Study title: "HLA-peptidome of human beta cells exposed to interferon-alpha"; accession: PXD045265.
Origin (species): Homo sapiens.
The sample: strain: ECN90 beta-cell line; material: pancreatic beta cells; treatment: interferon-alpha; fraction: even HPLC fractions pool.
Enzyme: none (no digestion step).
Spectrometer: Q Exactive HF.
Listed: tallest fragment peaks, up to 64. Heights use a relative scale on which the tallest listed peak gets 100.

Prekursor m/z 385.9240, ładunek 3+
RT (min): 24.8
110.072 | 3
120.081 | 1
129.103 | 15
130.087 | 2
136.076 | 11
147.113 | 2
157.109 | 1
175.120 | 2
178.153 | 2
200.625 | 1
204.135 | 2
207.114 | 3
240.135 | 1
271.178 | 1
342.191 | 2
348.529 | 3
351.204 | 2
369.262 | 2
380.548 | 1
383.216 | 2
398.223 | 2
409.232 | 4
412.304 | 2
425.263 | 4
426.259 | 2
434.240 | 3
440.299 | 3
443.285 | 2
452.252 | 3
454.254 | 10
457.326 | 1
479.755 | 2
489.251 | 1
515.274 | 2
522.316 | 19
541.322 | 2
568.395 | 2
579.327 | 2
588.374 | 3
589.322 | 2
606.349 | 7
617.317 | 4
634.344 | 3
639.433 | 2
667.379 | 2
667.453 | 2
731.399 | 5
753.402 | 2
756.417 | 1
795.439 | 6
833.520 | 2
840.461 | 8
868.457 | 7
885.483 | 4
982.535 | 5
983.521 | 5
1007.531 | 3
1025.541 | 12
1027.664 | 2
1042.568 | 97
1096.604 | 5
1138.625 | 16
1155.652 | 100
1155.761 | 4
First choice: RVIAKALEKK (strong)
Molecular formula: C52H98N16O13 | Mass error: +0.2 ppm | Share of listed intensity explained: 8% | Cleavages seen: 5 of 9 | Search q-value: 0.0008 | Species: Homo sapiens | Measured neutral mass: 1154.750 Da | Stretches of unproven order: R1-I3, L7-K9
Peak identities: 129.103 y1-H2O, 130.087 y1-NH3, 147.113 y1, 369.262 b3, 412.304 a4, 440.299 b4, 568.395 b5, 588.374 y5, 639.433 b6, 1155.761 prec
Apparently also in the isolation window: RRSAYPHRL/3 at m/z 385.89, with 425.263 y3, 522.316 y4, 634.344 b5, 731.399 b6, 756.417 y6, 868.457 b7